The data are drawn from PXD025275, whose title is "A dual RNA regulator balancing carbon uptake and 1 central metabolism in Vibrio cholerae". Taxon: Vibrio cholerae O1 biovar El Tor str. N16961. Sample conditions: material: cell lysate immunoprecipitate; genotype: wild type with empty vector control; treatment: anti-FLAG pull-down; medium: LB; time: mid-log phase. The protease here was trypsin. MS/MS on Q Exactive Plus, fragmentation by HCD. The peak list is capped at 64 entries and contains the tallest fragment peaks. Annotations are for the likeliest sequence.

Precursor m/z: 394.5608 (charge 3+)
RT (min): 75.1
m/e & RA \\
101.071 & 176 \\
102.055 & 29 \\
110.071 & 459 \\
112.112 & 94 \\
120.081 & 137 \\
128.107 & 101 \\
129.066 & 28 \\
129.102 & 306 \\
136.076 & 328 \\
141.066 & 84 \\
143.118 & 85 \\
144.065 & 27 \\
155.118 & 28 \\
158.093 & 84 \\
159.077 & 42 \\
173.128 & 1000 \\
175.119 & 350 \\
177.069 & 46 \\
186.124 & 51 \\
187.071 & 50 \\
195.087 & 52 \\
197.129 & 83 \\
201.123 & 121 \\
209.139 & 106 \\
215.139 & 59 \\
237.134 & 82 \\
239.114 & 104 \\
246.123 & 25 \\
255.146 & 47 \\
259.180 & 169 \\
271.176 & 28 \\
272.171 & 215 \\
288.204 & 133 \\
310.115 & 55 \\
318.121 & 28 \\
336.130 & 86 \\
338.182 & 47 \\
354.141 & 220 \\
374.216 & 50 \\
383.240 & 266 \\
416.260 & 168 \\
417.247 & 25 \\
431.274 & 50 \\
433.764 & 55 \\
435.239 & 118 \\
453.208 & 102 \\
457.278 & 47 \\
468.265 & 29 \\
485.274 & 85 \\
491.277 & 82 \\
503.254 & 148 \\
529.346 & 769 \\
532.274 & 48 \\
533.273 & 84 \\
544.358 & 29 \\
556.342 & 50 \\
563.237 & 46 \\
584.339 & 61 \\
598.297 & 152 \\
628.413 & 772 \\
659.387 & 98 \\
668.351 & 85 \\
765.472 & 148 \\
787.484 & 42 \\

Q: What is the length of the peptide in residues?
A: Length: 10 residues.

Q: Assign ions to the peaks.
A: 175.119 [y1 +R], 288.204 [y2 +L], 416.260 [y3 +Q], 529.346 [y4 +L], 628.413 [y5 +V], 765.472 [y6 +H], 383.240 [y6²⁺], 433.764 [y7²⁺ +T], 491.277 [y8²⁺ +D], 201.123 [b2 +TV], 158.093 [y1-NH3], 271.176 [y2-NH3], 173.128 [a2], 209.139 [int(HV-CO)], 237.134 [int(HV)], 239.114 [int(TH)], 336.130 [int(DTH-H2O)], 338.182 [int(THV)], 354.141 [int(DTH)], 453.208 [int(VDTH)], 101.071 [immonium Q], 110.071 [immonium H]

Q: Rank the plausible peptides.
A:
#1 TVDTHVLQLR (99%)

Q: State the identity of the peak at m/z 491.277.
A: The ion y8²⁺ gives the peak at m/z 491.277; it corresponds to the last 8 residues (DTHVLQLR), charge 2+.

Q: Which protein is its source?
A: Transcriptional regulatory protein VxrB (vxrB, Q9KM23), residues 216 to 225.

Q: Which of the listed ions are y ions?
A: y1, y2, y3, y4, y5, y6, y7 and y8.

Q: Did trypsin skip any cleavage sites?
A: The peptide contains none.